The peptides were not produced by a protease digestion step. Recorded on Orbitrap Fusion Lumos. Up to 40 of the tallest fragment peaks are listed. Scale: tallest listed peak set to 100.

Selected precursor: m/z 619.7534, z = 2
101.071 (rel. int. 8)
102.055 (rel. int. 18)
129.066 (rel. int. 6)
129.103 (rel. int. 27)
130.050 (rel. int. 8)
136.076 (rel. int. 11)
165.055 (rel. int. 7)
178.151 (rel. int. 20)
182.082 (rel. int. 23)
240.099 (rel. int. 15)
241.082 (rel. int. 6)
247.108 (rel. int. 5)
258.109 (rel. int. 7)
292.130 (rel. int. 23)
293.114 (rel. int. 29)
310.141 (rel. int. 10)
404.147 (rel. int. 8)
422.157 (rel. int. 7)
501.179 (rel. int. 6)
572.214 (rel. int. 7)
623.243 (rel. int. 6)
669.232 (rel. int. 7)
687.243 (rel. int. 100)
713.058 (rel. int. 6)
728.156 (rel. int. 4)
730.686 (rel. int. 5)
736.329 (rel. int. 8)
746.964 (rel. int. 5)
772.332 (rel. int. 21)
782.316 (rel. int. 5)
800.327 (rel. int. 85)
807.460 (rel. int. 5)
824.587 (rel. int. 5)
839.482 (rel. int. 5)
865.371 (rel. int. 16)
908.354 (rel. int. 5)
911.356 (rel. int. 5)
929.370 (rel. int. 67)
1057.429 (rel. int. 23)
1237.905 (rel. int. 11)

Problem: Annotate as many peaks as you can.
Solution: 687.243 is b6 | 800.327 is b7 | 929.370 is b8 | 293.114 is y2-NH3 | 1057.429 is b9 | 182.082 is y1 | 292.130 is y2-H2O | 772.332 is a7 | 102.055 is E immonium | 865.371 is b8-CH4SO | 240.099 is int. EQ-H2O | 136.076 is Y immonium | 310.141 is y2 | 101.071 is Q immonium | 736.329 is b7-CH4SO | 422.157 is y3-NH3 | 572.214 is b5 | 669.232 is b6-H2O | 258.109 is int. EQ | 623.243 is b6-CH4SO | 501.179 is b4 | 911.356 is b8-H2O | 782.316 is b7-H2O

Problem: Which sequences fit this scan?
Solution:
- HTDM(+15.99)ADIEQY - 99%

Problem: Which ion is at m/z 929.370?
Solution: mz=929.370; ion=b8; description=the first 8 residues (HTDMADIE), charge 1+